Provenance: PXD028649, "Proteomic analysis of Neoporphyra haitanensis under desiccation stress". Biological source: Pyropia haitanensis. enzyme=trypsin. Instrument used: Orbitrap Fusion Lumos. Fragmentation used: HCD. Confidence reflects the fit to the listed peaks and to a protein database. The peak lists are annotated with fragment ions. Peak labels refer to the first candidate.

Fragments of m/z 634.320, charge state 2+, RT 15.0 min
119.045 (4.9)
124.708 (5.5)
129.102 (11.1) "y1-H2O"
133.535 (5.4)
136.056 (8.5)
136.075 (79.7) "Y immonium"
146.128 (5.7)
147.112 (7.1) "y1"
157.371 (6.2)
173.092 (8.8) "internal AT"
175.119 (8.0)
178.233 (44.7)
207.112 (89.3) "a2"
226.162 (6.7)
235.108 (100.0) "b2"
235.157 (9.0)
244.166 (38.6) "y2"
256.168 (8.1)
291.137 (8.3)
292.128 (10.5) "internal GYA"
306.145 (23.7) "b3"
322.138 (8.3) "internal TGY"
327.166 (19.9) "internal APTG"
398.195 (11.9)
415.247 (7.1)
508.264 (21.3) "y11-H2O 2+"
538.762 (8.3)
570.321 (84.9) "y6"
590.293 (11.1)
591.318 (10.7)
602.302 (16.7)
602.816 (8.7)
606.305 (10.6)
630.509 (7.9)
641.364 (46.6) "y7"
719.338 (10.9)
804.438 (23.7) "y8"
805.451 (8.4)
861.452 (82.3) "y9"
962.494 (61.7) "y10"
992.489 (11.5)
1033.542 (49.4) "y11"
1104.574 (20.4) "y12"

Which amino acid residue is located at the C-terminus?
Lysine, i.e. K.

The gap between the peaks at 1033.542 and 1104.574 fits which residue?
A gap of 71.032 fits alanine (A), residue mass 71.037.

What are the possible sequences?
YAATGYAPTGAPK
Confidence in the match: 99%